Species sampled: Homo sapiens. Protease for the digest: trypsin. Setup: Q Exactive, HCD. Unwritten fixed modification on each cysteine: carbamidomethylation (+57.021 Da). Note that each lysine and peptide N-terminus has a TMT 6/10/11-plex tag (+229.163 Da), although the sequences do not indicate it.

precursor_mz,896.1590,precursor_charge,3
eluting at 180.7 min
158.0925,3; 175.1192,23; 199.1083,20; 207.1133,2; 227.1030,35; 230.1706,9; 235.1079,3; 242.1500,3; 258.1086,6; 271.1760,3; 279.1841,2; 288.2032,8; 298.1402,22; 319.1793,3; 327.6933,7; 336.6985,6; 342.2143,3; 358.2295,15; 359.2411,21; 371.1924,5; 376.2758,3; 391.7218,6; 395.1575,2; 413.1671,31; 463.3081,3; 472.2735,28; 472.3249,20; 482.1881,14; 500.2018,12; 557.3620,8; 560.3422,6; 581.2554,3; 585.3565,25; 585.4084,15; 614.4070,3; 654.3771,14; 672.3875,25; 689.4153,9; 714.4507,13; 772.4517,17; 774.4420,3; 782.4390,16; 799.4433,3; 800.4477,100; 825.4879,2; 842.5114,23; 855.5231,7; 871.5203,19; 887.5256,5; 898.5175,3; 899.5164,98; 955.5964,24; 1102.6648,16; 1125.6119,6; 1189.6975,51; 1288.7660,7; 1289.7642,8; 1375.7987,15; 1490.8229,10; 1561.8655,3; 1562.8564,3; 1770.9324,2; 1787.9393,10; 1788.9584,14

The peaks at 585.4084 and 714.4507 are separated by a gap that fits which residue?
Difference 129.0423, in line with glutamate (E) (residue mass 129.0426).

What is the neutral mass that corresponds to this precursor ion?
2685.455 Da, from (m/z − 1.00728) × 3.

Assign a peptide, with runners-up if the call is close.
QNLSQVPEADSVSFLQELLALR
Confidence in the match: 99%
Could also be: none

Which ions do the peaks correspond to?
y1 (175.12), y2 (288.20), y3 (359.24), y4 (472.32), y5 (585.41), y6 (714.45), y7 (842.51), y8 (955.60), y9 (1102.66), y10 (1189.70), y11 (1288.77), y12 (1375.80), y13 (1490.82), y14 (1561.87), b1 (358.23), b2 (472.27), b3 (585.36), b4 (672.39), b5 (800.45), b6 (899.52), b8 (1125.61), y1-17 (158.09), y2-17 (271.18), y3-17 (342.21), y7-17 (825.49), y16-17 (1770.93), b4-18 (654.38), b5-18 (782.44), a3 (557.36), a5 (772.45), a6 (871.52), int(PE-28) (199.11), int(SF-28) (207.11), int(PE) (227.10), int(SF) (235.11), int(LQ) (242.15), int(QE) (258.11), int(PEA) (298.14), int(LQE) (371.19), int(PEAD) (413.17), int(PEADS) (500.20), tag ion (230.17), y11 13C (1289.76), y14 13C (1562.86)

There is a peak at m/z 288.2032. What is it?
m/z 288.2032 = y2; the last 2 residues (LR), charge 1+.

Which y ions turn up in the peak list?
y1, y2, y3, y4, y5, y6, y7, y8, y9, y10, y11, y12, y13 and y14.

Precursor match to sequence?
With a calculated m/z of 896.1586, the error comes to +0.4 ppm.

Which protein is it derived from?
E3 ubiquitin-protein ligase TRIM47 (TRIM47, Q96LD4), residues 319 to 340.